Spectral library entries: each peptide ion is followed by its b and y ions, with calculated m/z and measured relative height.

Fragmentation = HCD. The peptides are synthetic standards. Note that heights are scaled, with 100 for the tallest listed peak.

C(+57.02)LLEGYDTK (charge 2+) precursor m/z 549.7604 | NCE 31
[147.113,31] "y1+"
[248.160,54] "y2+"
[274.122,85] "b2+"
[292.140,3] "y5++"
[363.187,18] "y3+"
[387.206,26] "b3+"
[516.249,8] "b4+"
[573.270,16] "b5+"
[712.315,73] "y6+"
[825.399,100] "y7+"
[938.483,11] "y8+"

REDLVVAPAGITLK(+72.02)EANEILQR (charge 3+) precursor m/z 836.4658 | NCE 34
[175.119,30] "y1+"
[286.151,7] "b2+"
[303.178,28] "y2+"
[356.703,4] "b6++"
[392.222,6] "b7++"
[401.178,10] "b3+"
[416.262,36] "y3+"
[422.238,19] "y7++"
[440.748,4] "b8++"
[476.267,3] "b9++"
[504.777,4] "b10++"
[514.262,8] "b4+"
[529.346,27] "y4+"
[561.319,2] "b11++"
[586.817,4] "y9++"
[611.843,12] "b12++"
[613.330,24] "b5+"
[658.388,14] "y5+"
[712.399,47] "b6+"
[772.431,31] "y6+"
[783.436,100] "b7+"
[843.468,59] "y7+"
[951.526,16] "b9+"
[972.511,84] "y8+"
[990.026,4] "b18++"
[1008.547,65] "b10+"
[1121.631,22] "b11+"
[1172.627,68] "y9+"
[1222.679,16] "b12+"
[1285.711,27] "y10+"
[1335.763,19] "b13+"
[1386.759,28] "y11+"
[1499.843,2] "y12+"
[1535.879,4] "b14+"
[1556.864,4] "y13+"
[1664.922,1] "b15+"
[1724.954,2] "y15+"

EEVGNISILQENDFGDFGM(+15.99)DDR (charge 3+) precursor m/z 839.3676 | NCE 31
[175.119,31] "y1+"
[259.092,52] "b2+"
[290.146,29] "y2+"
[358.161,26] "b3+"
[405.173,8] "y3+"
[529.225,14] "b5+"
[538.211,39] "y9++"
[552.208,8] "y4+"
[609.230,62] "y5+"
[642.309,48] "b6+"
[756.298,32] "y6+"
[781.297,11] "y13++"
[842.425,14] "b8+"
[871.325,14] "y7+"
[928.346,100] "y8+"
[937.897,10] "y16++"
[1075.415,64] "y9+"
[1083.568,10] "b10+"
[1190.442,8] "y10+"
[1304.485,25] "y11+"
[1433.527,6] "y12+"

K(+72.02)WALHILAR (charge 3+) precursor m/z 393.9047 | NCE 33
[175.119,52] "y1+"
[246.156,17] "y2+"
[305.195,71] "y5++"
[359.240,73] "y3+"
[361.737,9] "y6++"
[387.203,21] "b2+"
[397.256,12] "y7++"
[458.240,42] "b3+"
[472.324,100] "y4+"
[490.295,4] "y8++"
[571.324,4] "b4+"
[609.383,53] "y5+"
[708.383,3] "b5+"
[722.467,23] "y6+"
[793.504,21] "y7+"

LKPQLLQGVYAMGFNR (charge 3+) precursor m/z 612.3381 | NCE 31
[175.119,44] "y1+"
[242.186,24] "b2+"
[289.162,16] "y2+"
[347.237,5] "b6++"
[411.266,2] "b7++"
[436.230,11] "y3+"
[467.298,9] "b4+"
[493.252,93] "y4+"
[570.842,33] "b10++"
[580.382,2] "b5+"
[606.361,3] "b11++"
[624.292,100] "y5+"
[684.858,2] "y12++"
[693.466,8] "b6+"
[695.329,75] "y6+"
[797.414,6] "y14++"
[821.524,5] "b7+"
[858.393,76] "y7+"
[878.546,26] "b8+"
[977.614,34] "b9+"
[1014.483,8] "y9+"
[1140.678,2] "b10+"
[1142.541,6] "y10+"
[1211.715,3] "b11+"
[1368.709,3] "y12+"

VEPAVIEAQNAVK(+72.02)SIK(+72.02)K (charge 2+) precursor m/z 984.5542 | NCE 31
[147.113,96] "y1+"
[229.118,100] "b2+"
[326.171,85] "b3+"
[347.229,83] "y2+"
[397.208,50] "b4+"
[460.313,36] "y3+"
[496.277,71] "b5+"
[547.345,70] "y4+"
[609.361,16] "b6+"
[738.403,14] "b7+"
[747.461,35] "y5+"
[786.454,3] "y13++"
[846.529,30] "y6+"
[870.499,83] "y15++"
[917.567,22] "y7+"
[1031.609,47] "y8+"
[1051.542,2] "b10+"
[1159.668,33] "y9+"
[1221.647,7] "b12+"
[1230.705,34] "y10+"
[1359.748,49] "y11+"
[1472.832,54] "y12+"
[1571.900,9] "y13+"
[1642.937,5] "y14+"
[1739.990,1] "y15+"

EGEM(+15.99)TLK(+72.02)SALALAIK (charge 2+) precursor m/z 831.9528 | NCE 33
[147.113,35] "y1+"
[187.071,5] "b2+"
[260.197,23] "y2+"
[316.114,16] "b3+"
[331.234,43] "y3+"
[444.318,29] "y4+"
[463.149,8] "b4+"
[515.355,28] "y5+"
[628.439,16] "y6+"
[677.281,8] "b6+"
[699.476,25] "y7+"
[786.508,85] "y8+"
[986.624,100] "y9+"
[1099.708,44] "y10+"
[1200.756,31] "y11+"

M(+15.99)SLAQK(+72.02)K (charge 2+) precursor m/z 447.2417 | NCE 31
[147.113,18] "y1+"
[235.075,38] "b2+"
[273.666,3] "y4++"
[330.208,7] "y5++"
[347.229,38] "y2+"
[348.159,24] "b3+"
[419.196,4] "b4+"
[475.287,30] "y3+"
[546.325,100] "y4+"
[547.254,3] "b5+"
[659.409,48] "y5+"
[746.441,31] "y6+"

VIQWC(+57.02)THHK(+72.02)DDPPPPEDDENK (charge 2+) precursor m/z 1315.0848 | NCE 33
[341.218,43] "b3+"
[505.225,22] "y4+"
[943.400,52] "y8+"
[1040.453,53] "y9+"
[1137.506,100] "y10+"

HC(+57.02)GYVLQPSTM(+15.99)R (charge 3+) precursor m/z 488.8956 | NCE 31
[149.552,1] "b2++"
[175.119,55] "y1+"
[212.105,6] "y3++"
[255.621,1] "y4++"
[304.147,42] "y5++"
[322.154,8] "y2+"
[355.118,17] "b3+"
[365.671,3] "b6++"
[423.202,5] "y3+"
[474.253,1] "y8++"
[510.234,10] "y4+"
[584.295,3] "y10++"
[607.287,100] "y5+"
[735.345,11] "y6+"